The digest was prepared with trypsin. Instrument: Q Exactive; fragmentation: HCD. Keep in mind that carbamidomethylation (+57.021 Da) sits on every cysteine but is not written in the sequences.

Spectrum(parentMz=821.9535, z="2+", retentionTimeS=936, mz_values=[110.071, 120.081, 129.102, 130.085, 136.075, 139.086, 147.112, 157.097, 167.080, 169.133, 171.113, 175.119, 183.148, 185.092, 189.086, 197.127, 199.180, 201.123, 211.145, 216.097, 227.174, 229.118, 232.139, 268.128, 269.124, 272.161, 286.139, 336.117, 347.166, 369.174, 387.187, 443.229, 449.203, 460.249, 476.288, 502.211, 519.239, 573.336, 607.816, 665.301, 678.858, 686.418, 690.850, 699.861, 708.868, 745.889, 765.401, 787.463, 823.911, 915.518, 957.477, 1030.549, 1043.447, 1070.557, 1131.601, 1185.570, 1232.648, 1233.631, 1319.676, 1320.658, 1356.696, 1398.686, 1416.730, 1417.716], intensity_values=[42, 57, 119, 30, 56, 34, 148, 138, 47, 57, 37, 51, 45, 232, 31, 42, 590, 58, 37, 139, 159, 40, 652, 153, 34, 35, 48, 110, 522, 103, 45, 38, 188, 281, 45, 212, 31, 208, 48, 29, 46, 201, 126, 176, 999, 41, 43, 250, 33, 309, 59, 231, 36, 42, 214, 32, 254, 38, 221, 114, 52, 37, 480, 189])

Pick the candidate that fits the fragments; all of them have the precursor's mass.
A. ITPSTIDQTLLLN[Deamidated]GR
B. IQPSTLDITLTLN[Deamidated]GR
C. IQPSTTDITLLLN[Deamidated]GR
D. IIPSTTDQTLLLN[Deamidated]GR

IIPSTTDQTLLLN[Deamidated]GR, candidate D. Number of matched b and y ions: 12 for A, 5 for B, 10 for C and 18 for D.

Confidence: 99%
Assignments:
y13++	708.868
y2	232.139
a2	199.180
y3	347.166
y13	1416.730
y8	915.518
y4	460.249
y11	1232.648
y7	787.463
internal-PS	185.092
y9	1030.549
y12	1319.676
y10	1131.601
internal-PSTTD	502.211
y5	573.336
y6	686.418
y13-H2O++	699.861
b2	227.174
internal-PST-H2O	268.128
internal-PS-CO	157.097
b9	957.477
internal-LN[Deamidated]-CO	201.123
y1	175.119
y11-H2O++	607.816
internal-PST	286.139
internal-PS-H2O	167.080
internal-PSTT	387.187
internal-IP-CO	183.148
y14++	765.401
b10	1070.557
internal-LN[Deamidated]	229.118
y4-NH3	443.229
internal-IP	211.145
internal-ST	189.086